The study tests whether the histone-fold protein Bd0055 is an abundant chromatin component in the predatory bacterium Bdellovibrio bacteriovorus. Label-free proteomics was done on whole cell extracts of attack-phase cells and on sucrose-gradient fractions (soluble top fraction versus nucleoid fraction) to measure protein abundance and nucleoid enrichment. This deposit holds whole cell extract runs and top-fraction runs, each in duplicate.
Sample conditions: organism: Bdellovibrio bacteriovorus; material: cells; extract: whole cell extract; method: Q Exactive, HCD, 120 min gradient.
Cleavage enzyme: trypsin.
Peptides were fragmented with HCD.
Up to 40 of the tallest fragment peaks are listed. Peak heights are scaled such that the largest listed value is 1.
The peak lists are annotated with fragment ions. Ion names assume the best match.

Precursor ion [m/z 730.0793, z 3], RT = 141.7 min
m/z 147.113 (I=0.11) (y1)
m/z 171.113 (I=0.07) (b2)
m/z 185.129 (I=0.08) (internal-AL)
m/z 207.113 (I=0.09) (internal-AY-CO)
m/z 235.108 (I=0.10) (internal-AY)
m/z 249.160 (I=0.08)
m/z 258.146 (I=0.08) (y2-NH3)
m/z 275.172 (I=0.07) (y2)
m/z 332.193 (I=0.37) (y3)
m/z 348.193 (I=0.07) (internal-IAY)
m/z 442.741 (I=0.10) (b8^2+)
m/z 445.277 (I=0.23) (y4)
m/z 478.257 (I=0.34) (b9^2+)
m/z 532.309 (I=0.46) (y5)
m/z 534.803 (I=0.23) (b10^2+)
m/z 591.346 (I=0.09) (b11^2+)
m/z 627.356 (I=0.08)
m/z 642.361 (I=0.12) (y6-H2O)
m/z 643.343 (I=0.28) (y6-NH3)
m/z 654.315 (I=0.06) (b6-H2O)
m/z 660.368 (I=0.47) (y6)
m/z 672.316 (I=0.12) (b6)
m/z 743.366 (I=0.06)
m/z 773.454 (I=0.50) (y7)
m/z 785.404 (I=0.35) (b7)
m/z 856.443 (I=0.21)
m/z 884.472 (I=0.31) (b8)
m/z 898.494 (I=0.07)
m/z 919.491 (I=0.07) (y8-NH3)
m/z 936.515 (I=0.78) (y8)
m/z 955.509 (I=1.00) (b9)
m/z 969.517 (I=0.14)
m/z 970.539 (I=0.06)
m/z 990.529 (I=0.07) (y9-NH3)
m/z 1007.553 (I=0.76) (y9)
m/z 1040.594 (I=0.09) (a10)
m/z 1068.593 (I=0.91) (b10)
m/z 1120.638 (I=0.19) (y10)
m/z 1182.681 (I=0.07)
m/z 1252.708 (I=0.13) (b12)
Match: GLEDKEIVALIAYLQSLGQK - 99%
PTMs: none
Calculated mass: 2187.2151 Da
Intensity explained: 92%
Bonds covered: 15 of 19
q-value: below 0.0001
Source protein: cytochrome-c oxidase (B9G79_06255, A0A1Z3N6X3)
Protein's organism: Bdellovibrio bacteriovorus
Residues the ladder does not order: G1-L2, E3-E6